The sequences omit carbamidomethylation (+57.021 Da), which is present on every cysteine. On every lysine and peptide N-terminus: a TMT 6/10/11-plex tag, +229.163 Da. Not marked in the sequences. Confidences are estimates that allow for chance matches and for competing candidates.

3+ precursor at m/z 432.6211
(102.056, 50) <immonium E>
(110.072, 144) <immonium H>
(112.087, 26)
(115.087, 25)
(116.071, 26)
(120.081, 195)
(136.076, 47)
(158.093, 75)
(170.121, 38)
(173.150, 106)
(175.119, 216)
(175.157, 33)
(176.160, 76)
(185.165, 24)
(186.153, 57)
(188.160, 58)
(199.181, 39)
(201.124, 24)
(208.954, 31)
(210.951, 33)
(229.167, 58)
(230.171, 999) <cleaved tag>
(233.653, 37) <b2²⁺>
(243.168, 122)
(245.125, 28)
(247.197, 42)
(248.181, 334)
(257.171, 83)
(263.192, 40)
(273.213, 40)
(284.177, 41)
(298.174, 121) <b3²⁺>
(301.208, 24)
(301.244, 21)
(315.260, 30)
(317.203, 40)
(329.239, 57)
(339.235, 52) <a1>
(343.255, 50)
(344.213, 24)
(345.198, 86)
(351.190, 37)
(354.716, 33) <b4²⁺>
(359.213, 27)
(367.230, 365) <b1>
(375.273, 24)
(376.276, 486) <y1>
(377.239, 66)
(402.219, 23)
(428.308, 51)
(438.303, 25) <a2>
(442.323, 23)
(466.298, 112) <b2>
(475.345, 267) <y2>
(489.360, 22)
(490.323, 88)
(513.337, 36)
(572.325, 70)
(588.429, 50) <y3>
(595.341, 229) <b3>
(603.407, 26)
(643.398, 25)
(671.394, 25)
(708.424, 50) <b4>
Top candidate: HVELIVK
Confidence: 0.99
Molecular formula: C55[13C]8H108N12[15N]2O14
Precursor mass error: +2.8 ppm
Backbone bonds with an ion: 6 of 6
Protein: DNA-directed RNA polymerase subunit beta'' (rpoC2, Q4G3A5)
Position in protein: 1116-1122

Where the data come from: organism=Emiliania huxleyi. Digest: trypsin. Instrument used: Q Exactive HF. Fragmentation used: HCD.